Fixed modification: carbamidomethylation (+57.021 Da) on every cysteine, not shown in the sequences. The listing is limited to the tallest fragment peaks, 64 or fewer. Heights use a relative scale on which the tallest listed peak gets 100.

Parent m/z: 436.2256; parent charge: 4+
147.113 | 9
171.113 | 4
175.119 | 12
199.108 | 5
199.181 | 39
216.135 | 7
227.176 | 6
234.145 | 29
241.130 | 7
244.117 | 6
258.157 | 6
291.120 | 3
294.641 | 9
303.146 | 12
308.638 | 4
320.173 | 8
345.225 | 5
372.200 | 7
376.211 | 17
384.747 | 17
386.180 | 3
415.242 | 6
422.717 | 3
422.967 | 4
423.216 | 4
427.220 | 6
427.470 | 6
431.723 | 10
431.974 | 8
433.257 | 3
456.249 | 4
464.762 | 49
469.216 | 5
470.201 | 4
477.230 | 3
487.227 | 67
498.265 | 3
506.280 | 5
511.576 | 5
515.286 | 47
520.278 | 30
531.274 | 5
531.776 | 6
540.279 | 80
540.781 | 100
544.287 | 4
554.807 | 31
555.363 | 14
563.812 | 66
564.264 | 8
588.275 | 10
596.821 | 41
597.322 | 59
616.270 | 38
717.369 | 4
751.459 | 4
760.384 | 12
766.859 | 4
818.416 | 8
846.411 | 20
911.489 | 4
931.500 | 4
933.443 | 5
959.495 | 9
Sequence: TRNDEPTCGRPLGIR 99%
Mods: only the fixed ones | Calculated mass: 1740.8690 Da | Error: +2.5 ppm | Intensity explained: 45% | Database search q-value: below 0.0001 | Species: Cricetulus griseus | Precursor neutral mass: 1740.873 Da
Identified fragments:
175.119 y1
345.225 y3
555.363 y5
384.747 y7++
464.762 y8++
515.286 y9++
563.812 y10++
376.211 y10+++
258.157 b2
372.200 b3
487.227 b4
244.117 b4++
616.270 b5
308.638 b5++
751.459 y7-NH3
911.489 y8-NH3
456.249 y8-NH3++
506.280 y9-H2O++
554.807 y10-H2O++
241.130 b2-NH3
469.216 b4-H2O
470.201 b4-NH3
588.275 a5
431.723 p-H2O++++
431.974 p-NH3++++
171.113 internal LG
199.108 internal PT
386.180 internal RND

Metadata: The sample under study is from Cricetulus griseus. Sample details: strain: CHO-K1GS (non-antibody producing); material: cell pellet; medium: CD FortiCHO with 4 mM L-glutamine; treatment: cycloheximide before harvest; dose: 100 µg/ml for 5 min; time: 96 h (exponential phase). Digestion: trypsin. Mass spectrometer: Orbitrap Eclipse. Fragmentation method: HCD.